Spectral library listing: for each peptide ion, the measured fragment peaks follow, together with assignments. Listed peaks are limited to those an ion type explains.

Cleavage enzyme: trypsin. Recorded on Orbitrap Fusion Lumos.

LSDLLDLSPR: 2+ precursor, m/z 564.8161
```
- [201.123, 23] = b2
- [229.118, 18] = int(DL)
- [255.145, 27] = y2-NH3
- [272.172, 18] = y2
- [298.140, 39] = b3-H2O
- [316.150, 64] = b3
- [342.202, 10] = int(DLL)
- [359.205, 18] = y3
- [429.234, 11] = b4
- [472.287, 100] = y4
- [587.314, 85] = y5
- [700.398, 92] = y6
- [813.482, 39] = y7
- [928.509, 51] = y8
- [997.526, 12] = y9-H2O
- [1015.544, 47] = y9
```
Est. probability: 0.99